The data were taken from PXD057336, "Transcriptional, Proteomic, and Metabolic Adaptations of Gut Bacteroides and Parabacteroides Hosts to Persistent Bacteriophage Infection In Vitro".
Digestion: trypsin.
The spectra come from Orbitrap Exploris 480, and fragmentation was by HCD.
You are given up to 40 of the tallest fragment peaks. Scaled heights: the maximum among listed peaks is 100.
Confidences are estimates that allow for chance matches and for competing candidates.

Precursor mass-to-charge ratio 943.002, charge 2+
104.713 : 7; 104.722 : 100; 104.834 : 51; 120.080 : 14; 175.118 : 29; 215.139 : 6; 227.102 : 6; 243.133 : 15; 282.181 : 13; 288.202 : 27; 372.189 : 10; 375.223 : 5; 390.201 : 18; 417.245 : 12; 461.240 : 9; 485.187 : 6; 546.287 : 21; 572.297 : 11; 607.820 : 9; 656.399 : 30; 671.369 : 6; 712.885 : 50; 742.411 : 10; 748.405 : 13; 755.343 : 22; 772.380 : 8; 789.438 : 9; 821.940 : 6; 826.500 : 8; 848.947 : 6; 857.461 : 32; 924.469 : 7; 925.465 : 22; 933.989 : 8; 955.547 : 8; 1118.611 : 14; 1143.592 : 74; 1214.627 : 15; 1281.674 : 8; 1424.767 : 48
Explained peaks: [(120.080, "imm(F)"), (175.118, "y1"), (215.139, "a2"), (243.133, "b2"), (282.181, "int APL"), (372.189, "b3-H2O"), (390.201, "b3"), (461.240, "b4"), (572.297, "y11++"), (607.820, "y12++"), (671.369, "b6"), (712.885, "y14++"), (742.411, "b7"), (748.405, "y15++"), (789.438, "y7"), (821.940, "y16++"), (933.989, "precursor-H2O++"), (1143.592, "y11"), (1214.627, "y12"), (1281.674, "b13"), (1424.767, "y14")]
What it could be:
1. ELFAPLAPAADKGNAIMR	90%
Modifications: none; Formula: C84H137N23O24S; Calculated monoisotopic mass: 1883.9928 Da; Intensity explained: 49%; Bonds covered: 8 of 17; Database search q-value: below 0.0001; Measured neutral mass: 1883.989 Da; Order not shown by the fragments: E1-L2, P5-L6, P8-D11, K12-G13, N14-M17